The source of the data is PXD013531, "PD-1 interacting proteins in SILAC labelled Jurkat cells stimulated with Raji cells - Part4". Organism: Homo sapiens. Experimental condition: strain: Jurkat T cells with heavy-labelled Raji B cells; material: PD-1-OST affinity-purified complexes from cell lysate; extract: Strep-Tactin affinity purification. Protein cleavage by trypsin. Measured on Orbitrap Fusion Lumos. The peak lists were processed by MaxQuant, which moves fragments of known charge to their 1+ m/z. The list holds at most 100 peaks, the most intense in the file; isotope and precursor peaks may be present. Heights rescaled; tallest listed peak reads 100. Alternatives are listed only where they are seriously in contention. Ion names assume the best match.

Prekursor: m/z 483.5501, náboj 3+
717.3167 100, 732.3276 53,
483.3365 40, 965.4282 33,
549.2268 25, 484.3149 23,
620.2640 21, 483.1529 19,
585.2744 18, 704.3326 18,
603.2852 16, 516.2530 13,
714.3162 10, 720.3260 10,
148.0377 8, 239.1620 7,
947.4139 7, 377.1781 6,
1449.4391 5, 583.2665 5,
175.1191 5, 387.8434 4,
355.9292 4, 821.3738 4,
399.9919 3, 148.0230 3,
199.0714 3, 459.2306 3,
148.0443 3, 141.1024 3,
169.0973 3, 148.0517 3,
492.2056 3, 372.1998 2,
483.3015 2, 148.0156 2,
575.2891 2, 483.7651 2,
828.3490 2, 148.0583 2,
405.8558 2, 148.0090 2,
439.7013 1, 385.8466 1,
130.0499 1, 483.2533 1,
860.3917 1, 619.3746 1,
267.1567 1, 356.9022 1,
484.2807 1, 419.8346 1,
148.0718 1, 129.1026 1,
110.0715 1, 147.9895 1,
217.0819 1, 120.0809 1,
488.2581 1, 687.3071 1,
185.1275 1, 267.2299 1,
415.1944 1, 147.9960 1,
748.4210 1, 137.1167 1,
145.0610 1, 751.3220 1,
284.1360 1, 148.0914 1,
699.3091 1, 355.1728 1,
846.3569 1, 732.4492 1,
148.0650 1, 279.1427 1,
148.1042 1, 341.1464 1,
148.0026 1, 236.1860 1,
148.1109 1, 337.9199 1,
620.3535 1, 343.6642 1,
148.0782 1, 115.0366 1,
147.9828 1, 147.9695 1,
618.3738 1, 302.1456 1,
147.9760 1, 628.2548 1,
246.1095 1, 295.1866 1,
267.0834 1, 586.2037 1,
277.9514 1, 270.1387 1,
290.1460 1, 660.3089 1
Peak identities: 175.12 y1 +R, 290.15 y2 +D, 377.18 y3 +S, 492.21 y4 +D, 549.23 y5 +G, 620.26 y6 +A, 717.32 y7 +P, 846.36 y8 +E, 372.20 b4, 459.23 b5 +S, 516.25 b6 +G, 603.29 b7 +S, 302.15 b7++, 732.33 b8 +E, 415.19 b9++ +P, 699.31 y7-H2O, 828.35 y8-H2O, 284.14 b3-NH3, 355.17 b4-NH3, 585.27 b7-H2O, 714.32 b8-H2O, 488.26 a6, 575.29 a7, 704.33 a8, 141.10 int(PA-CO), 145.06 int(GS), 169.10 int(PA), 199.07 int(SE-H2O), 217.08 int(SE), 246.11 int(SAS), 341.15 int(PAGD)
Top candidate: RGSASGSEPAGDSDR [almost certain, 99%]
PTMs: none; Cleavages seen: 11 of 14; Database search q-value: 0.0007; Protein match: Biotin--protein ligase (HLCS, P50747); Taxon: Homo sapiens